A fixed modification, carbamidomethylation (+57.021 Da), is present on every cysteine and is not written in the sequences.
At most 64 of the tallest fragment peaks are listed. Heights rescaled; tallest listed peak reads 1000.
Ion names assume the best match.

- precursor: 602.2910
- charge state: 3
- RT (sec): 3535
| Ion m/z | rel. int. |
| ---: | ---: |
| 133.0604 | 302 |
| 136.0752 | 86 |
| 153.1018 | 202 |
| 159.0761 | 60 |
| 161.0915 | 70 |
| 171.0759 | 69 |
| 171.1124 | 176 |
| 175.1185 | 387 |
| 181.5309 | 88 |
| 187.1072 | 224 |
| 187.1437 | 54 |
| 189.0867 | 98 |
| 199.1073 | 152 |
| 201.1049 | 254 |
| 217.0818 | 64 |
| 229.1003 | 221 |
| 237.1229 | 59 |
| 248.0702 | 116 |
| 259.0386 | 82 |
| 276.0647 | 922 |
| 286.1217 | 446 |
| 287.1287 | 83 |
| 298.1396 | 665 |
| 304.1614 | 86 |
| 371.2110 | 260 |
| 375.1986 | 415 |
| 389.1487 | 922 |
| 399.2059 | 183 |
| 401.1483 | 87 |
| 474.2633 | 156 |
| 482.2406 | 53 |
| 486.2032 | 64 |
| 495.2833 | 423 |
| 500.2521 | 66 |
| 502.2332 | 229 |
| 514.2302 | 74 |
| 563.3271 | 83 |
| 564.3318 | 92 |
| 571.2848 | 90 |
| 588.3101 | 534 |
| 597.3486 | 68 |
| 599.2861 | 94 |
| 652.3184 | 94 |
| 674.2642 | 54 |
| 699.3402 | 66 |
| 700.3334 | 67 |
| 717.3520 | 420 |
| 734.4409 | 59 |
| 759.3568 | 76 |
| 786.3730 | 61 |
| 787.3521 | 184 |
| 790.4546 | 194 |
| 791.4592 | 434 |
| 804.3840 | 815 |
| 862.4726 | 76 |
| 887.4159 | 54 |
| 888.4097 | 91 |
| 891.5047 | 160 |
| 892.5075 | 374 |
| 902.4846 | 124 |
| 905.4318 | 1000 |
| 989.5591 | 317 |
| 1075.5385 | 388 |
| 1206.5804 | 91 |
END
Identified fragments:
- 175.1185: y1 +R
- 304.1614: y2 +E
- 375.1986: y3 +A
- 474.2633: y4 +V
- 588.3101: y5 +N
- 717.3520: y6 +E
- 804.3840: y7 +S
- 905.4318: y8 +T
- 1075.5385: y10 +GI
- 1206.5804: y11 +M
- 652.3184: y12^2+ +P
- 276.0647: b2 +DC
- 389.1487: b3 +L
- 502.2332: b4 +I
- 599.2861: b5 +P
- 787.3521: b7 +MG
- 571.2848: y5-17
- 699.3402: y6-18
- 786.3730: y7-18
- 887.4159: y8-18
- 888.4097: y8-17
- 248.0702: a2
- 759.3568: a7
- 161.0915: int. TS-28
- 171.0759: int. TS-18
- 171.1124: int. GI
- 189.0867: int. TS
- 201.1049: int. PM-28
- 217.0818: int. SE
- 229.1003: int. PM
- 286.1217: int. PMG
- 399.2059: int. IPMG
- 500.2521: int. PMGIT
Leading candidate: DCLIPMGITSENVAER
How sure: 0.99
Modified residues: only the fixed ones; Molecular formula: C74H125N21O27S2; Monoisotopic mass: 1803.8495 Da; Bond coverage: 14 of 15; Protein's organism: Mus musculus; Residues the ladder does not order: D1-C2

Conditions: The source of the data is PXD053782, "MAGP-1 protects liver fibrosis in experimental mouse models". The biological source of the sample is Mus musculus. Experimental condition: material: liver extracellular matrix scaffold; genotype: wild type (Mfap2+/+ littermate); treatment: carbon tetrachloride (CCl4) injection; time: 8 weeks of CCl4; extract: decellularized insoluble matrix, in-solution digest. The proteins had been digested by trypsin. Precursors were fragmented using HCD; instrument: LTQ Orbitrap Elite.